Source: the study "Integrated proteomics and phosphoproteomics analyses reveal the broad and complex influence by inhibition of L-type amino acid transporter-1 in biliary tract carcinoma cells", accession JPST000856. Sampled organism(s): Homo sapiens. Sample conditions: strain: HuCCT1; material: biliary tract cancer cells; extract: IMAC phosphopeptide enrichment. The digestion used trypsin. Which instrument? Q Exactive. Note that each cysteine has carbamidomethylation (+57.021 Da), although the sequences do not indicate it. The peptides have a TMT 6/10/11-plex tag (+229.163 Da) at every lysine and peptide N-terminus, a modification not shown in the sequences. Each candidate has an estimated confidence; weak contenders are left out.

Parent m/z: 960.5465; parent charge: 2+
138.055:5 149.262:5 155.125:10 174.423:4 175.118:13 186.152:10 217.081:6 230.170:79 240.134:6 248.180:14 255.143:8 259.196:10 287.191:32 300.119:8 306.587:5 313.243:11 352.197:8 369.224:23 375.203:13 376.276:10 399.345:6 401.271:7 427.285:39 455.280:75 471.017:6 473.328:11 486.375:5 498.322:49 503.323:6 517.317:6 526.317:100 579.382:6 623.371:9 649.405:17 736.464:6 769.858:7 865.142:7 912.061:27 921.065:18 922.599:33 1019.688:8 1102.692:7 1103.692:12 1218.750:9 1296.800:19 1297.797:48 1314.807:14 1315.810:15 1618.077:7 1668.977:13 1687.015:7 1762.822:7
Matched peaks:
| m/z | ion |
|---|---|
| 175.118 | y1 |
| 369.224 | y3 |
| 922.599 | y6 |
| 287.191 | b1 |
| 455.280 | b3 |
| 526.317 | b4 |
| 623.371 | b5 |
| 255.143 | y2-NH3 |
| 352.197 | y3-NH3 |
| 503.323 | y7-H3PO4 2+ |
| 1102.692 | y8-H3PO4 |
| 1296.800 | y10-H3PO4 |
| 259.196 | a1 |
| 427.285 | a3 |
| 498.322 | a4 |
| 240.134 | int PAA |
| 230.170 | whole tag |
Rank 1: GPAAPPPT(+79.97)PVKPPR
How sure: secure
Modified residues: phosphorylation on T8
Molecular formula: C80[13C]8H145N20[15N]2O23P
Theoretical neutral mass: 1919.0800 Da
Precursor mass error: -0.8 ppm
Intensity explained: 59%
Bond coverage: 7 of 13
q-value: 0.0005
From protein: Caveolae-associated protein 3 (CAVIN3, Q969G5)
Observed mass: 1919.078 Da